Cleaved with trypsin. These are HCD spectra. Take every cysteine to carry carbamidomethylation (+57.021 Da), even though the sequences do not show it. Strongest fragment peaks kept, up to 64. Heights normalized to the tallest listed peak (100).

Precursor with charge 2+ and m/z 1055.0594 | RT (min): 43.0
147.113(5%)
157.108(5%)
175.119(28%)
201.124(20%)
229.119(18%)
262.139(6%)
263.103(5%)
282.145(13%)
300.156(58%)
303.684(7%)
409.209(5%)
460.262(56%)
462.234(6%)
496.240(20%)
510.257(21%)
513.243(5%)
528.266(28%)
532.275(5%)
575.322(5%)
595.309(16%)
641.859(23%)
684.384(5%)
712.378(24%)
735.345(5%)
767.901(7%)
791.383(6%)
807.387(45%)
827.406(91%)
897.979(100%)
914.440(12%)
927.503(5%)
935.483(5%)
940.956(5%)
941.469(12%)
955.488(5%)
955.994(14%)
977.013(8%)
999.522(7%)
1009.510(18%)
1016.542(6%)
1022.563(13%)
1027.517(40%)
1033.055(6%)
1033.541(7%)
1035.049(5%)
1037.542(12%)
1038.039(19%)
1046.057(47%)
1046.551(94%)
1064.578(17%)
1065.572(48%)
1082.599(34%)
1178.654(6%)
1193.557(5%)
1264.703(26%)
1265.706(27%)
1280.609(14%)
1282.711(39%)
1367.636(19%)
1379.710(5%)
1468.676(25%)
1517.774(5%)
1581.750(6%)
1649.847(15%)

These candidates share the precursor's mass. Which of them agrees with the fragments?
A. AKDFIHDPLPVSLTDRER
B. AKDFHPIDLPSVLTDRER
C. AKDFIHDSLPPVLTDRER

AKDFIHDSLPPVLTDRER, labeled C. Looking at matched b and y ions, we get 13 for A, 7 for B and 15 for C.

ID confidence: 0.99
Fragment annotation:
175.119,y1
460.262,y3
1082.599,y9
1282.711,y11
641.859,y11²⁺
767.901,y13²⁺
897.979,y15²⁺
955.488,y16²⁺
462.234,b4
575.322,b5
712.378,b6
827.406,b7
914.440,b8
1027.517,b9
1649.847,b15
157.108,y1-H2O
1064.578,y9-H2O
1065.572,y9-NH3
1178.654,y10-NH3
1264.703,y11-H2O
1009.510,b9-H2O
684.384,a6
999.522,a9
1046.057,precursor-H2O²⁺
1046.551,precursor-NH3²⁺
201.124,int SL
263.103,int DF
513.243,int DFIH
1265.706,y11-H2O 13C